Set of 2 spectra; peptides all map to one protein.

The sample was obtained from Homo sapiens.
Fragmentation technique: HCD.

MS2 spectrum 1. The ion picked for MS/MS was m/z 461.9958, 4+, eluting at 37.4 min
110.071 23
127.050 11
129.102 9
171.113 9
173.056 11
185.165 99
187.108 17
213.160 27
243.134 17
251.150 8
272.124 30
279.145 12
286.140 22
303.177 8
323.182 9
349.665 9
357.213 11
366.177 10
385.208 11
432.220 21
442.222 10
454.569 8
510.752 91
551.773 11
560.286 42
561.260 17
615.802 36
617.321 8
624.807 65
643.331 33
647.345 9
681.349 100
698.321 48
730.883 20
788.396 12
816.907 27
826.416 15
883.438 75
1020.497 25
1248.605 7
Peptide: VLGDVIEVHGKHEERQ
Confidence: 99%
Matched peaks:
110.071 23 imm H
127.050 11 n/a
129.102 9 n/a
171.113 9 int LG
173.056 11 int GD
185.165 99 a2+
187.108 17 n/a
213.160 27 b2+
243.134 17 int IE
251.150 8 n/a
272.124 30 int GDV
279.145 12 n/a
286.140 22 int LGD
303.177 8 y2+
323.182 9 int HGK
349.665 9 y5++
357.213 11 a4+
366.177 10 int EVH
385.208 11 b4+
432.220 21 y3+
442.222 10 y7++
454.569 8 y11+++
510.752 91 y8++
551.773 11 y9-NH3++
560.286 42 y9++
561.260 17 y4+
615.802 36 y10-H2O++
617.321 8 n/a
624.807 65 y10++
643.331 33 n/a
647.345 9 n/a
681.349 100 y11++
698.321 48 y5+
730.883 20 y12++
788.396 12 y13++
816.907 27 y14++
826.416 15 y6+
883.438 75 y7+
1020.497 25 y8+
1248.605 7 y10+

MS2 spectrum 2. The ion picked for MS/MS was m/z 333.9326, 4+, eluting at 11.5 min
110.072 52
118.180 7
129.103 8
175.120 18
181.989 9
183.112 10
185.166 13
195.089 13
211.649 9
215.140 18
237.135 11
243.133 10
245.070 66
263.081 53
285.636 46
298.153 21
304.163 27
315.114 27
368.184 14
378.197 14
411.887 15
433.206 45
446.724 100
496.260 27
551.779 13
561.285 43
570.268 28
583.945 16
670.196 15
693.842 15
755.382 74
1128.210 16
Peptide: VIEVHGKHEER
Confidence: 99%
Matched peaks:
110.072 52 imm H
118.180 7 n/a
129.103 8 n/a
175.120 18 y1+
181.989 9 n/a
183.112 10 n/a
185.166 13 a2+
195.089 13 int HG
211.649 9 n/a
215.140 18 int IE-CO
237.135 11 int VH
243.133 10 int IE
245.070 66 n/a
263.081 53 n/a
285.636 46 y4++
298.153 21 y7+++
304.163 27 y2+
315.114 27 n/a
368.184 14 n/a
378.197 14 y6++
411.887 15 y10+++
433.206 45 y3+
446.724 100 y7++
496.260 27 y8++
551.779 13 y9-H2O++
561.285 43 n/a
570.268 28 y4+
583.945 16 n/a
670.196 15 n/a
693.842 15 n/a
755.382 74 y6+
1128.210 16 n/a

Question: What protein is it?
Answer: Alpha-crystallin B chain (CRYAB, P02511).

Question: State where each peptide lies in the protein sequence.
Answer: VLGDVIEVHGKHEERQ (93-108), VIEVHGKHEER (97-107).

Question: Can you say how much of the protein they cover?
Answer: 16 of its 175 residues (9%).